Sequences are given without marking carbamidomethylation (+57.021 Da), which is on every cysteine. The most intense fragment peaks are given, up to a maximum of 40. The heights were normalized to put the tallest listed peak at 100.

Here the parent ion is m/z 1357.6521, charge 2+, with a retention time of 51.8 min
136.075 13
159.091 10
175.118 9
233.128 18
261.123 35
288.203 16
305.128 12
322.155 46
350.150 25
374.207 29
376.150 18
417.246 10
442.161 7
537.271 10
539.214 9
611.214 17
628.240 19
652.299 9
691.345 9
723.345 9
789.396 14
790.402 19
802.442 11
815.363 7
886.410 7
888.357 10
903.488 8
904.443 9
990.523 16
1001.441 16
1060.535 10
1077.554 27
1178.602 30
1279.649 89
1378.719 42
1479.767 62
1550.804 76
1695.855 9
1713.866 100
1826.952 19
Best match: WYYDPYIYATVTTSSTGQTVELR, near certain
PTMs: none; Chemical formula: C125H180N28O40; Precursor mass error: -0.6 ppm; Explained intensity: 88%; Measured neutral mass: 2713.290 Da
Annotated peaks: 136.075 (imm. Y); 159.091 (imm. W); 175.118 (y(1)); 233.128 (int(PY-CO)); 261.123 (int(PY)); 288.203 (y(2)); 322.155 (a(2)); 350.150 (b(2)); 374.207 (int(PYI)); 376.150 (int(YDP)); 417.246 (y(3)); 442.161 (int(YYD)); 537.271 (int(PYIY)); 539.214 (int(YYDP)); 628.240 (b(4)); 802.442 (y(7)); 888.357 (b(6)); 903.488 (y(8)); 990.523 (y(9)); 1001.441 (b(7)); 1060.535 (y(10)-NH3); 1077.554 (y(10)); 1178.602 (y(11)); 1279.649 (y(12)); 1378.719 (y(13)); 1479.767 (y(14)); 1550.804 (y(15)); 1695.855 (y(16)-H2O); 1713.866 (y(16)); 1826.952 (y(17))

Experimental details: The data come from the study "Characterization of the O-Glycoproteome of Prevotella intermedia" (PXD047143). Sample source (organism): Prevotella intermedia ATCC 25611 = DSM 20706. Sample conditions: strain: ATCC 25611. The protease here was trypsin. Mass spectrometer used: Orbitrap Fusion Lumos.